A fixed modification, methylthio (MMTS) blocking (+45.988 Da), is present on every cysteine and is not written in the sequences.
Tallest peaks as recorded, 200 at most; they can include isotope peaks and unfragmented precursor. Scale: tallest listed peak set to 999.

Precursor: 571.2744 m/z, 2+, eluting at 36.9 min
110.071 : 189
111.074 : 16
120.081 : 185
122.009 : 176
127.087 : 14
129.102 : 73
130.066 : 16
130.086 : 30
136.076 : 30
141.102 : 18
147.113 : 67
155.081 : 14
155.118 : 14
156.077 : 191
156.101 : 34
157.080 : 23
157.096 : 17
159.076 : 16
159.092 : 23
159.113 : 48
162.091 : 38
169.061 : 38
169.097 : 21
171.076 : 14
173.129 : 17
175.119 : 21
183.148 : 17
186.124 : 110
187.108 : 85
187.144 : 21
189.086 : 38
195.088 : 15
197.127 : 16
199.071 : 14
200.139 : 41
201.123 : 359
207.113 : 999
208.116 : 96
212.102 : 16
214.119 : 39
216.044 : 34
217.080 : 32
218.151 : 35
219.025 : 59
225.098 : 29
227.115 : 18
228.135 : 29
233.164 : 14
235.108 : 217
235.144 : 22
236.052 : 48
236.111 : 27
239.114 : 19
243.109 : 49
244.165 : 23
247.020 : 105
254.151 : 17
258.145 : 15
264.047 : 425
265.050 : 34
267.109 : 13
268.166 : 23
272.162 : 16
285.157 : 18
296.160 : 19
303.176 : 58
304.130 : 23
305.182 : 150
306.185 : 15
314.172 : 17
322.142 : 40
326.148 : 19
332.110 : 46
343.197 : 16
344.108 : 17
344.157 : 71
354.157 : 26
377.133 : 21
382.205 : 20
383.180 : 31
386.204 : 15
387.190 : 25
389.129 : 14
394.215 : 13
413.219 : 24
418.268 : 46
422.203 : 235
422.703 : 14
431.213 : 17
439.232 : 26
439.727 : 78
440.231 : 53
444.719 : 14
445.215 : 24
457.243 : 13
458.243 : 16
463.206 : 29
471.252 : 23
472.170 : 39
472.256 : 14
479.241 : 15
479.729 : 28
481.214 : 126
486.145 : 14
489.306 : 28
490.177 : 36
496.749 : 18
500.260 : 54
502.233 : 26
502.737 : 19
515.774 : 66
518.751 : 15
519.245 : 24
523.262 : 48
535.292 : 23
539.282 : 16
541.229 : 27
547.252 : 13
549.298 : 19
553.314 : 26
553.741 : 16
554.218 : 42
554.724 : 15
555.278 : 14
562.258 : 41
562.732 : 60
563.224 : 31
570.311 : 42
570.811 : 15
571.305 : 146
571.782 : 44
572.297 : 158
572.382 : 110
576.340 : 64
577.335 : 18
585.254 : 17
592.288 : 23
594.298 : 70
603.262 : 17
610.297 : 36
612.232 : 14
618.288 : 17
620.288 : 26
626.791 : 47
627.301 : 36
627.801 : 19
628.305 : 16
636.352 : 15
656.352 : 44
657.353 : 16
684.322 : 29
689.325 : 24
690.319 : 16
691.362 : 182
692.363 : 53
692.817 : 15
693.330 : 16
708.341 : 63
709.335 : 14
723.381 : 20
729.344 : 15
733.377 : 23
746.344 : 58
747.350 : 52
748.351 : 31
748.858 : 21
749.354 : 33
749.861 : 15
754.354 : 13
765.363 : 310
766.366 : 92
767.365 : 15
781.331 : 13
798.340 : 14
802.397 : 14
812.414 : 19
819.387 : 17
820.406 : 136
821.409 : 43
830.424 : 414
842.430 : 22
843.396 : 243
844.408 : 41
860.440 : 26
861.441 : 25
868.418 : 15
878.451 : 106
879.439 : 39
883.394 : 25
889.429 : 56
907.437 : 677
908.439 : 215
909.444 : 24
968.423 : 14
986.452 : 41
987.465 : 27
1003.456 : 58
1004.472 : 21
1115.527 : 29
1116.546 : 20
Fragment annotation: 120.081 is imm(F); 129.102 is y1-H2O; 130.086 is y1-NH3; 147.113 is y1; 200.139 is y2-H2O; 201.123 is y2-NH3; 207.113 is a2; 208.116 is a2 isotope; 218.151 is y2; 235.108 is b2; 236.111 is b2 isotope; 254.151 is int. SAI-H2O; 272.162 is int. SAI; 304.130 is b3-H2O; 305.182 is y3; 306.185 is y3 isotope; 322.142 is b3; 332.110 is int. SED; 343.197 is int. AISA; 387.190 is int. DSAI; 418.268 is y4; 445.215 is y9-H2O++; 489.306 is y5; 518.751 is y10-H2O++; 519.245 is y10-NH3++; 576.340 is y6; 691.362 is y7; 692.363 is y7 isotope; 802.397 is y8-H2O; 820.406 is y8; 821.409 is y8 isotope; 889.429 is y9-H2O; 907.437 is y9; 908.439 is y9 isotope; 909.444 is y9 2nd isotope
Putative peptide: SFSEDSAISAK
Confidence: high, 99%
Could also be: none close
Modifications: none | Formula: C48H76N12O20 | Theoretical neutral mass: 1140.5299 Da | Error: +3.8 ppm | Share of listed intensity explained: 36% | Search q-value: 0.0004 | Protein: Protein transport protein Sec16B (Sec16b, Q75N33) | Protein positions: 864-874 | Taxon: Rattus norvegicus | Measured neutral mass: 1140.534 Da | Order not shown by the fragments: S1-F2

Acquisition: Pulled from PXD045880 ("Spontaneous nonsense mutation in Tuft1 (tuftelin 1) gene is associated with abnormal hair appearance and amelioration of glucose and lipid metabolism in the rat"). organism=Rattus norvegicus. Sample conditions: strain: BXH6 recombinant inbred; material: liver; genotype: Tuft1 nonsense mutant. The peptides result from digestion with trypsin. These are HCD spectra acquired on Orbitrap Exploris 480.